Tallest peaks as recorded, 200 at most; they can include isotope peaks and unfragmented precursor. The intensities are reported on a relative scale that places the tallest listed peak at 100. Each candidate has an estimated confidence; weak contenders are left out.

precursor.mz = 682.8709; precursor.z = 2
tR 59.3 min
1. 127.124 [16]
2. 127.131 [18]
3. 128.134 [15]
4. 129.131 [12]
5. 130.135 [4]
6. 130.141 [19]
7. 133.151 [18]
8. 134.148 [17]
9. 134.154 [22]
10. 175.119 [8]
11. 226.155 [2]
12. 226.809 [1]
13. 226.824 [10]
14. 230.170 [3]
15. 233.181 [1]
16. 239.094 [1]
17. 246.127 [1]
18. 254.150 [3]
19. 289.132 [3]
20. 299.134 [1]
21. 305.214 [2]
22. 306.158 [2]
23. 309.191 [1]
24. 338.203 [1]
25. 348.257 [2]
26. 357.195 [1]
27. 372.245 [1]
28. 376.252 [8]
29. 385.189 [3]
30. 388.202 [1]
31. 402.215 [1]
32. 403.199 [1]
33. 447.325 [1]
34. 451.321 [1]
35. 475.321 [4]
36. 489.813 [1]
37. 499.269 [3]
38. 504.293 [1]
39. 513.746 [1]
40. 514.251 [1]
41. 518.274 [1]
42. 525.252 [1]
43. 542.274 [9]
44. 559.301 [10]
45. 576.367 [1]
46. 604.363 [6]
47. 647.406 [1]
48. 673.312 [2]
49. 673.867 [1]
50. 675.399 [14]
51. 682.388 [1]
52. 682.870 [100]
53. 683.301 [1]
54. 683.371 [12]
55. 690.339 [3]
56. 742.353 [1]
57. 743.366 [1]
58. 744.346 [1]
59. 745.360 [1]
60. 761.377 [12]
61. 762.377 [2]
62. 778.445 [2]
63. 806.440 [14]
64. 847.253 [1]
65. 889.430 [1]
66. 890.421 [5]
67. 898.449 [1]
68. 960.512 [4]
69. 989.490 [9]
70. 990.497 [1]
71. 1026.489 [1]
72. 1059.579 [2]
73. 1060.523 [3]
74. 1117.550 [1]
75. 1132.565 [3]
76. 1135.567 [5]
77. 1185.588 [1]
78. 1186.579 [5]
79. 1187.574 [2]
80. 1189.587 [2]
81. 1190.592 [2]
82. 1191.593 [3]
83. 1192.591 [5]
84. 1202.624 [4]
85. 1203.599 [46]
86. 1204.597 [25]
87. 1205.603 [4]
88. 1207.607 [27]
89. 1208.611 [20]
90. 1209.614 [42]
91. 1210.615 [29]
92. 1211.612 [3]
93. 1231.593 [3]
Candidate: [+304.2071]-AVEAMPGVMR
Reliability: high
Next best: none
Chemical formula: C52[13C]7H102N14[15N]2O16S2
Theoretical neutral mass: 1363.7277 Da
Error: -0.3 ppm
Share of listed intensity explained: 58%
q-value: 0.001
Explained peaks: 127.124 reporter, 127.131 reporter, 128.134 reporter, 129.131 reporter, 130.135 reporter, 130.141 reporter, 133.151 reporter, 134.148 reporter, 134.154 reporter, 175.119 y1+, 254.150 int PGV, 289.132 y2-NH3+, 305.214 cleaved tag, 306.158 y2+, 348.257 a1+, 376.252 b1+, 385.189 int MPGV, 388.202 y3-NH3+, 447.325 a2+, 475.321 b2+, 542.274 y5-NH3+, 559.301 y5+, 576.367 a3+, 604.363 b3+, 647.406 a4+, 673.312 y6-NH3+, 673.867 parent-H2O++, 675.399 b4+, 682.870 parent++, 683.371 parent++ iso1, 690.339 y6+, 744.346 y7-NH3+, 761.377 y7+, 762.377 y7+ iso1, 778.445 a5+, 806.440 b5+, 890.421 y8+, 960.512 b7+, 989.490 y9+, 990.497 y9+ iso1, 1059.579 b8+

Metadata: Digestion of the proteins employed trypsin. Recorded on Orbitrap Fusion Lumos.